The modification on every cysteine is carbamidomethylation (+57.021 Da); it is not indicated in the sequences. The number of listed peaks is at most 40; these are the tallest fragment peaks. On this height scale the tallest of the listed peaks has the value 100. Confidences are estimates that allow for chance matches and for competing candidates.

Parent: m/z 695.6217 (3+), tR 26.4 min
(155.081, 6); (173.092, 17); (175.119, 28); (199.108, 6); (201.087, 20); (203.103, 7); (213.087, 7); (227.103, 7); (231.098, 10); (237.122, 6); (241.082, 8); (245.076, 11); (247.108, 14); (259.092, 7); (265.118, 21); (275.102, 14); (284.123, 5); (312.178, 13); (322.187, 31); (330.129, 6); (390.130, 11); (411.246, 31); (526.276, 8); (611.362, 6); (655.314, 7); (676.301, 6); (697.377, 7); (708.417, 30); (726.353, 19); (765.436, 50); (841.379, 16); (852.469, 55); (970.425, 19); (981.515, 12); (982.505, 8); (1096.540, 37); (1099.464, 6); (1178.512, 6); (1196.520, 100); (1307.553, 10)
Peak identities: 173.092 a2; 175.119 y1; 199.108 int. EP-CO; 201.087 b2; 203.103 int. ET-CO; 213.087 int. ET-H2O; 227.103 int. EP; 231.098 int. ET; 241.082 int. EE-H2O; 245.076 int. ED; 259.092 int. EE; 284.123 b3-H2O; 330.129 int. EEA; 411.246 y3; 526.276 y4; 655.314 y5; 726.353 y6; 841.379 y7; 970.425 y8; 1099.464 y9; 1178.512 y10-H2O; 1196.520 y10; 1307.553 y11-H2O
Peptide: AETEEAEEPEEDAEDHVR
Posterior probability: 0.99
Other contenders: none
Modifications: none | Elemental formula: C83H125N23O40 | Calculated mass: 2083.8454 Da | Explained intensity: 52% | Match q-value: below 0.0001 | Order not shown by the fragments: A1-E2, T3-E8, H16-V17

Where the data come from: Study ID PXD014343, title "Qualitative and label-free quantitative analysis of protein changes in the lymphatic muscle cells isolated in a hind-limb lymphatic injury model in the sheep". organism=Ovis aries. Sample details: material: primary lymphatic muscle cells (cultured); medium: DMEM high glucose with 10% fetal bovine serum; pooling: cells pooled from three sheep by leg of origin. Proteolysis: trypsin. Instrument used: Q Exactive.